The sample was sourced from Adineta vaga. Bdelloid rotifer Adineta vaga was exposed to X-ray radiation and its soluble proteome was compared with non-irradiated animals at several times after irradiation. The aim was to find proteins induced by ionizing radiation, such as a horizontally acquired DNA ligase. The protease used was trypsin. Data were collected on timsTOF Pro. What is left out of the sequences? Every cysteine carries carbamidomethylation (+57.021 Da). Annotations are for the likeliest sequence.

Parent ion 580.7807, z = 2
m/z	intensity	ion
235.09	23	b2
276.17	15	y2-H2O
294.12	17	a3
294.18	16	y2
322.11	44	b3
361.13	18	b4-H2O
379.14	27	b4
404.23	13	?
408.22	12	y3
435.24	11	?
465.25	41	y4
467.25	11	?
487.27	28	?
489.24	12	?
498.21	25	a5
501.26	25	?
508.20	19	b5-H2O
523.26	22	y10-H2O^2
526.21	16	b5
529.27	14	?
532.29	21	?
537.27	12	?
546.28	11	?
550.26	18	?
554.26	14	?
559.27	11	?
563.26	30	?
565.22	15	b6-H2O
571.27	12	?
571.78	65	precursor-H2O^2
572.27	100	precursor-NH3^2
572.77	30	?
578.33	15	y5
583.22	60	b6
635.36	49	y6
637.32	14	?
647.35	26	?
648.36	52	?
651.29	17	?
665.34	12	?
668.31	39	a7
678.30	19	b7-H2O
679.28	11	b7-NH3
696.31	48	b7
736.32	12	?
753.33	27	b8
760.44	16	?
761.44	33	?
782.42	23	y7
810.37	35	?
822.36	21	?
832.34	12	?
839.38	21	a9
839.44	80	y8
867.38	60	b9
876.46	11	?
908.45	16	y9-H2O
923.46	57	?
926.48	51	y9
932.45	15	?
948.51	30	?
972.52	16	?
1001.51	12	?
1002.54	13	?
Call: N(-nh3)HSGFGIGNFK (confidence 75%)
Measured neutral mass: 1159.547 Da